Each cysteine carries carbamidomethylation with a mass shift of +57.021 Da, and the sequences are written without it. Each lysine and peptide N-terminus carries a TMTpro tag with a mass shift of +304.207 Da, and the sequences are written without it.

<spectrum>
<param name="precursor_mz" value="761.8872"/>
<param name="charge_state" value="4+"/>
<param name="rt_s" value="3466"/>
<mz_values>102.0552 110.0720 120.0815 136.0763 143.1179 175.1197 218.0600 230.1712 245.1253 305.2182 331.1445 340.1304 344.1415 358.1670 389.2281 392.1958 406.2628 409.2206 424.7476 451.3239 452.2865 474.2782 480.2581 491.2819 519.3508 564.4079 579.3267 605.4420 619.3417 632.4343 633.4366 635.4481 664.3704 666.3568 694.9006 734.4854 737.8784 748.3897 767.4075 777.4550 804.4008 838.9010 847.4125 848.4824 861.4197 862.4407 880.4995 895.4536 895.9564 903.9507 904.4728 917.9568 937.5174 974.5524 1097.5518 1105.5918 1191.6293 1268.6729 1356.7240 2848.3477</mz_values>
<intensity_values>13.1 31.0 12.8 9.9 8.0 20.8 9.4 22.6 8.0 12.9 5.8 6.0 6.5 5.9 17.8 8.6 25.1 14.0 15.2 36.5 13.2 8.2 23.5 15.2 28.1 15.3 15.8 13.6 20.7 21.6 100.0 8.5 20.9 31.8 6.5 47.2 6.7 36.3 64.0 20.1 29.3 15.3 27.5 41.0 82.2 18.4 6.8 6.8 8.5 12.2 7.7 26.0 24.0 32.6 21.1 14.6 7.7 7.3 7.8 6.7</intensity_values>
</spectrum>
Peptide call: ADQELLMYSHDNIICGITSVAFSR
Posterior probability: 99%
Molecular formula: C126[13C]7H211N33[15N]2O42S2; Theoretical neutral mass: 3043.5068 Da; Precursor mass error: +4.2 ppm; Explained intensity: 50%; Bonds covered: 18 of 23; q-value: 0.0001; Source protein: Guanine nucleotide-binding protein G(I)/G(S)/G(T) subunit beta-2 (Gnb2, P62880); Protein positions: 257-280; Taxon: Mus musculus; Residues whose order the peaks leave open: A1-D2, S9-D11, F22-S23
Annotation: b12++ = 861.4197, y7+ = 767.4075, b4+ = 748.3897, b6+ = 974.5524, y6+ = 666.3568, Imm-H = 110.0720, b11++ = 804.4008, b13++ = 917.9568, y9+ = 937.5174, y4+ = 480.2581, y10+ = 1097.5518, y1+ = 175.1197, b3+ = 619.3417, y5+ = 579.3267, b2+ = 491.2819, b7+ = 1105.5918, y3+ = 409.2206, Imm-E = 102.0552, cleaved tag = 305.2182, Imm-F = 120.0815, Imm-Y = 136.0763, int. CG = 218.0600, y3-NH3+ = 392.1958, y2-NH3+ = 245.1253, b8+ = 1268.6729, y8+ = 880.4995, b10-H2O++ = 737.8784, int. ICG = 331.1445

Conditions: The sample was sourced from Mus musculus. Conditions of this sample: material: medial prefrontal cortex. The digestion used trypsin. These spectra were measured on Orbitrap Fusion Lumos.